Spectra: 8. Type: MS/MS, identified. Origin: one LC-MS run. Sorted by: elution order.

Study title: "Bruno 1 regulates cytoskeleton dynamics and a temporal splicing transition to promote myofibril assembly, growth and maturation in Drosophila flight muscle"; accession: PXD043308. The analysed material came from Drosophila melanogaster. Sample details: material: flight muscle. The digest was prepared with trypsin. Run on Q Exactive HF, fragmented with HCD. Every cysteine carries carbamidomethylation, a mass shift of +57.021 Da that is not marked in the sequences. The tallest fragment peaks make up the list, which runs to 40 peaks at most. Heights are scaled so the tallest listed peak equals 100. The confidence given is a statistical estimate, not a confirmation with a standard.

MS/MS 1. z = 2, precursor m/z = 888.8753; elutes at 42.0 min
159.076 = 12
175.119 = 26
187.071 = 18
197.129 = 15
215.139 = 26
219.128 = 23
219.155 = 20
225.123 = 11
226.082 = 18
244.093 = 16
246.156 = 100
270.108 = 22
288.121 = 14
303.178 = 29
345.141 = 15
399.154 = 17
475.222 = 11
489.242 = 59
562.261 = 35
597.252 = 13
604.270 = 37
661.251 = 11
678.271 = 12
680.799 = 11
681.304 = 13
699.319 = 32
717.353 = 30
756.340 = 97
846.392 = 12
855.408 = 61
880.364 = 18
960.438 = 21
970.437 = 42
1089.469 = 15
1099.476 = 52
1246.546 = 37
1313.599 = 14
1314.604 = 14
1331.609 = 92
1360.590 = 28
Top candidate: DATENFEDVGHSNDAR (0.99)
Molecular formula: C71H105N23O31 | Observed mass: 1775.736 Da
Assignments: y2 (246.16), y7 (756.34), y8 (855.41), y10 (1099.48), y9 (970.44), y11 (1246.55), y5 (562.26), y6 (699.32), y12 (1360.59), y1 (175.12), b3-18 (270.11), int(EN-18) (226.08), parent-17(2+) (880.36), b2 (187.07), b4-18 (399.15), int(EN) (244.09), int(TEN) (345.14), b3 (288.12), y6-18 (681.30), b6 (678.27), a2 (159.08), y12(2+) (680.80), y4 (475.22), b6-17 (661.25)

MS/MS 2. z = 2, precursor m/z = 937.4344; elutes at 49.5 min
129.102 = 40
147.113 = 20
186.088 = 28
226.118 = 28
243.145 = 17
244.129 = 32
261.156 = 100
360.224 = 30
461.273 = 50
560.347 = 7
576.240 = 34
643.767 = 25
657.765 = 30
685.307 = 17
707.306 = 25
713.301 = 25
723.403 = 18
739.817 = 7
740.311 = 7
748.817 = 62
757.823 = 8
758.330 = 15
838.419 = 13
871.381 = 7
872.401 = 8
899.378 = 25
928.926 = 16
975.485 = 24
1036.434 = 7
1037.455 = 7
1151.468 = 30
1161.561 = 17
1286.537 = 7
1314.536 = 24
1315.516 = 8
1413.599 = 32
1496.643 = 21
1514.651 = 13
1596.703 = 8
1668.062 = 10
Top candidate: ANFGGEHWHDYVTVNK (0.99)
Molecular formula: C85H116N24O25 | Observed mass: 1872.854 Da
Assignments: y2 (261.16), b13-18(2+) (748.82), y4 (461.27), y1-18 (129.10), b6 (576.24), b12 (1413.60), y2-17 (244.13), b10 (1151.47), y3 (360.22), b11(2+) (657.77), b2 (186.09), b7 (713.30), b12(2+) (707.31), b8 (899.38), y8 (975.49), b11 (1314.54), b13-18 (1496.64), y1 (147.11), y6 (723.40), a7 (685.31), y9 (1161.56), y2-18 (243.15), parent-17(2+) (928.93), y7 (838.42), b13 (1514.65), b14-17 (1596.70), b13(2+) (757.82), a8 (871.38), b9 (1036.43), a11 (1286.54), y5 (560.35)

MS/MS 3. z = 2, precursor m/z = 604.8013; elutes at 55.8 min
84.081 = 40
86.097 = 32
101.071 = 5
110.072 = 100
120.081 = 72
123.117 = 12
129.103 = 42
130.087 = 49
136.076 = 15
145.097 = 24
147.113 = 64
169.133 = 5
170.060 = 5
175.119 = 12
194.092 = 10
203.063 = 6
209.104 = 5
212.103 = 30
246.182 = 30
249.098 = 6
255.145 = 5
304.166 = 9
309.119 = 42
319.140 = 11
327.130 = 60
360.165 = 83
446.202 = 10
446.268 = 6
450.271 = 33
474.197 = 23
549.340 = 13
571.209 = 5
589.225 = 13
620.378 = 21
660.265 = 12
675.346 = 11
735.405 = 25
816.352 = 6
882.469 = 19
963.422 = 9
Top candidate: NPDFIFDVNK (0.85)
Molecular formula: C56H81N13O17 | Observed mass: 1207.588 Da
Assignments: F immonium (120.08), y1 (147.11), b3 (327.13), y1-17 (130.09), y1-18 (129.10), b3-18 (309.12), K-17 immonium (84.08), L/I immonium (86.10), b2 (212.10), y6 (735.41), b4 (474.20), y7 (882.47), a4 (446.20), b2-18 (194.09)

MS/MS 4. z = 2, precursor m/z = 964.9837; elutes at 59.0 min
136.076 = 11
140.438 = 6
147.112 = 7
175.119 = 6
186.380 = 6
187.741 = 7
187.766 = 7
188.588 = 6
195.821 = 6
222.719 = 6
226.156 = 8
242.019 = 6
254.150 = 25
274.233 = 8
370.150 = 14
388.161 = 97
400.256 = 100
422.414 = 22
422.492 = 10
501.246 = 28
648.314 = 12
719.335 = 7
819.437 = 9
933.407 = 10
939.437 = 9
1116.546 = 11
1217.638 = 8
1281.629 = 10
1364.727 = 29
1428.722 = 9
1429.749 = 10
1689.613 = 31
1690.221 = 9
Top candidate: SYHIFYQIM[Oxidation]SGSVPGVK (0.90)
Molecular formula: C89H133N21O25S | Observed mass: 1927.953 Da
Assignments: y4 (400.26), b3 (388.16), y13-64 (1364.73), b4 (501.25), int(VPG) (254.15), b3-18 (370.15), b5 (648.31), Y immonium (136.08), y13 (1428.72), b7 (939.44), y1 (147.11)

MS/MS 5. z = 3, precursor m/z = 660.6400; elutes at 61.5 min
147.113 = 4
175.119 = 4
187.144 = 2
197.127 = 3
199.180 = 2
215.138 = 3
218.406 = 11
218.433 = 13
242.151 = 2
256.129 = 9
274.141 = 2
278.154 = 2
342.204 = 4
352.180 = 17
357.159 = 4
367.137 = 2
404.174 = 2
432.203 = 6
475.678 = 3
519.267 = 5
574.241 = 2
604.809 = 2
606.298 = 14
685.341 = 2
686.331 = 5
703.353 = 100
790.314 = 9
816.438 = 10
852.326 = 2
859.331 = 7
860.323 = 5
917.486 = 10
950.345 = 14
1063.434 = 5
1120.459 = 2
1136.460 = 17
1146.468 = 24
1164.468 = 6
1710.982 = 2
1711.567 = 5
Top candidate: FFHGGDECLTIPSTWGR (0.99)
Molecular formula: C89H126N24O26S | Observed mass: 1978.898 Da
Assignments: y6 (703.35), b10-18 (1146.47), y6(2+) (352.18), b8 (950.35), y5 (606.30), y8 (917.49), y7 (816.44), b7 (790.31), b10 (1164.47), b3 (432.20), b9 (1063.43), y6-17 (686.33), y4 (519.27), y1 (175.12), b8(2+) (475.68), int(LT) (215.14), int(LT-18) (197.13), int(HGGD) (367.14), y6-18 (685.34), int(LT-28) (187.14)

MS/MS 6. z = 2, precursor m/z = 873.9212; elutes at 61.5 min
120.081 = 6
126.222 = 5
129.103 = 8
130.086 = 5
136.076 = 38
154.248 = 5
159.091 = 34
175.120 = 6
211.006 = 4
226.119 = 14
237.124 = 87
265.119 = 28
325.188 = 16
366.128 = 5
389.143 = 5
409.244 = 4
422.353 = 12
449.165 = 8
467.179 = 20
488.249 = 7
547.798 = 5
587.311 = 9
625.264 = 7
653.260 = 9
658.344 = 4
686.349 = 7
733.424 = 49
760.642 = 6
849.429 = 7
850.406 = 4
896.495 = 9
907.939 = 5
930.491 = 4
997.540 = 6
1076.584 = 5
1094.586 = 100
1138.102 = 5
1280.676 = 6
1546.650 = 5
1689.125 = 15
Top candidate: TYSDWPTYPQVYVK (0.99)
Molecular formula: C84H115N17O24 | Observed mass: 1745.828 Da
Assignments: y9 (1094.59), a2 (237.12), y6 (733.42), Y immonium (136.08), W immonium (159.09), b2 (265.12), b4 (467.18), int(PQV) (325.19), int(PQ) (226.12), y7 (896.50), b5 (653.26), y1-18 (129.10), b4-18 (449.17), int(PTYPQV) (686.35), int(YPQV) (488.25), a5 (625.26), y8 (997.54), y10 (1280.68), y1-17 (130.09), int(YSD) (366.13), y9-18 (1076.58), y9(2+) (547.80), y3 (409.24)

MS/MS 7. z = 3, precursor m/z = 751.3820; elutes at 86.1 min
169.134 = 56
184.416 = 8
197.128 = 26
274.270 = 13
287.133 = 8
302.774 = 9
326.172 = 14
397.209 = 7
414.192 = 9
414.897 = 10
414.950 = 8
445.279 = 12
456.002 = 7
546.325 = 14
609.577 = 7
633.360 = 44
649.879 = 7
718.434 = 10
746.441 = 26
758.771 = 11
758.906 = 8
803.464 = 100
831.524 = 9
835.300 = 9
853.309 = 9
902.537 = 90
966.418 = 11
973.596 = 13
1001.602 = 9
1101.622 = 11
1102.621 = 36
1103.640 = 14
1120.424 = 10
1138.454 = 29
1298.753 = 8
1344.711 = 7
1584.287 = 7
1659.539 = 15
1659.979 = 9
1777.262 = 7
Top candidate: SGETEDSFIGDLVVGLSTGQIK (0.90)
Molecular formula: C97H158N24O37 | Observed mass: 2251.124 Da
Assignments: y8 (803.46), y9 (902.54), y6 (633.36), b11 (1138.45), y7 (746.44), y5 (546.33), y4 (445.28), b9 (966.42), y10 (1001.60)

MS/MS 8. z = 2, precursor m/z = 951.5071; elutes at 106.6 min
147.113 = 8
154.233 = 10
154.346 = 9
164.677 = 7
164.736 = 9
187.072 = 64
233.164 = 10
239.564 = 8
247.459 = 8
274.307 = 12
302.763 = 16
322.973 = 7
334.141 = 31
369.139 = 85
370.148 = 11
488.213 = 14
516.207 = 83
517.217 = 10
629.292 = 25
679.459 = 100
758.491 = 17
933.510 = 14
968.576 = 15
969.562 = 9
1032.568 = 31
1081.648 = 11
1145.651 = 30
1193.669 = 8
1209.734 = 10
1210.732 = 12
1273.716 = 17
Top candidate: [Gln->pyro-Glu]-QAGEFIQIVM[Oxidation]NLLDALK (0.90)
Molecular formula: C86H140N20O26S | Observed mass: 1901.000 Da
Assignments: b4 (369.14), b5 (516.21), int(GE) (187.07), y9 (1032.57), int(GEF) (334.14), y10 (1145.65), b6 (629.29), y11 (1273.72), y9-64 (968.58), y8 (933.51), a5 (488.21), y1 (147.11)